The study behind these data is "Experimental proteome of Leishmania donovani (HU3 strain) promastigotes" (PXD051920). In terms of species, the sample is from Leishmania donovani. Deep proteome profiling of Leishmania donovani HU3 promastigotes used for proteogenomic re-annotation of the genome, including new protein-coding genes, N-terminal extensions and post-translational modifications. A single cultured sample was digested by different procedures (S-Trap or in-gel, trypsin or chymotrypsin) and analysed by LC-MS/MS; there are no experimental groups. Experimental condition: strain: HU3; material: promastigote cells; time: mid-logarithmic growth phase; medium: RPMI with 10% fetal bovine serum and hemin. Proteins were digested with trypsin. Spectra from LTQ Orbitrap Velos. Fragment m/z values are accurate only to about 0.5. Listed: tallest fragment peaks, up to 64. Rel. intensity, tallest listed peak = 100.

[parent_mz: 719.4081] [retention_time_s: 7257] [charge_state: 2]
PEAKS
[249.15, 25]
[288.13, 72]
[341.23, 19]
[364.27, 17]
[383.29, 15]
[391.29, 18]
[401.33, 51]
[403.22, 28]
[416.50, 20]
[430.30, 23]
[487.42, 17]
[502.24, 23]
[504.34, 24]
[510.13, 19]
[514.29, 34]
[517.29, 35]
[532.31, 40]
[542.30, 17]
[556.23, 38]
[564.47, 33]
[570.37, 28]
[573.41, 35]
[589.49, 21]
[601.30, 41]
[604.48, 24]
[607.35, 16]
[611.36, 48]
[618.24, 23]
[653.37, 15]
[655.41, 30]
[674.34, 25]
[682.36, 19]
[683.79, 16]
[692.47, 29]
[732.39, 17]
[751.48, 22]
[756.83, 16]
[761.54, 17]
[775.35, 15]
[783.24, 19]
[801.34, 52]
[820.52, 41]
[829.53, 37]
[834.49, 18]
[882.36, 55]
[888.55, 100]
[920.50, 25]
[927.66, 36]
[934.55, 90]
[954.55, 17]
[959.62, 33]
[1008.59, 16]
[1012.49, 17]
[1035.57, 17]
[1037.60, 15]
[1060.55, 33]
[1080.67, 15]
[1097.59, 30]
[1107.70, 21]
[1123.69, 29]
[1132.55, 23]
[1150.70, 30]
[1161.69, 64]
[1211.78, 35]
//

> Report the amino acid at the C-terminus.
R (arginine).

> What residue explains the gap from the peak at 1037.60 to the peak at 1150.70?
The spacing comes out at 113.10. That corresponds to leucine or isoleucine (L/I), residue mass 113.08.

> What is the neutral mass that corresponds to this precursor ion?
The m/z less the proton mass (1.00728), all multiplied by 2, is 1436.802 Da.

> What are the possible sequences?
LLNYNQQYIIR
Confidence: 90%
Other contenders: none in contention

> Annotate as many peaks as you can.
288.13,y2
341.23,b3
383.29,y3-H2O
401.33,y3
504.34,b4
564.47,y4
601.30,b5-NH3
618.24,b5
692.47,y5
820.52,y6
934.55,y7
1037.60,b8
1097.59,y8
1132.55,b9-H2O
1150.70,b9
1211.78,y9

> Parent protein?
CRAL/TRIO domain family protein (CGC21_1630, E9BCA5), residues 260 to 270 (other genes whose proteins hold it: 2).

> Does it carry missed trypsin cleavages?
No missed cleavages.

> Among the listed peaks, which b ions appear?
b3, b4, b5, b8 and b9.

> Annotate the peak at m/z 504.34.
The annotation at m/z 504.34 is b4, which stands for the first 4 residues (LLNY), charge 1+.